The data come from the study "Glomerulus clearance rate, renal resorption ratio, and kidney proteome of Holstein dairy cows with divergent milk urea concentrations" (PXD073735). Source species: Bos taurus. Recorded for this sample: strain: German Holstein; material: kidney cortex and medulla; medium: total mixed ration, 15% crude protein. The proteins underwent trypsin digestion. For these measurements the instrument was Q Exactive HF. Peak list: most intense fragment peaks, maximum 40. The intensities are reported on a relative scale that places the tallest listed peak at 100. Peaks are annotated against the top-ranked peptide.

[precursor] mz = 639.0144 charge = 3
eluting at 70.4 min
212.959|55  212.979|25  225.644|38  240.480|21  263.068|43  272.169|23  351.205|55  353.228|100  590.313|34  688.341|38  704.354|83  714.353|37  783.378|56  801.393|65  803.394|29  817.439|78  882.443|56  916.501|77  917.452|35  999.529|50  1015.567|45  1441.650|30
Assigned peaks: {"225.644": "b4++", "353.228": "b3", "590.313": "y5", "704.354": "y6", "714.353": "b6", "783.378": "b7-H2O", "801.393": "b7", "817.439": "y7", "882.443": "b8-H2O", "916.501": "y8", "999.529": "b9", "1015.567": "y9"}
Candidates, best first:
1) RPVPLC[Trioxidation]SVVVINSQLDK [85%]
2) anything else [15%]
Theoretical neutral mass: 1914.0244 Da
Matched intensity: 67%
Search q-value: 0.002
Protein match: Acyl-coenzyme A thioesterase THEM4 (THEM4, A1A4L1)
Residues: 183-199
Protein's organism: Bos taurus
Residues the ladder does not order: R1-V3, L5-C6, S13-K17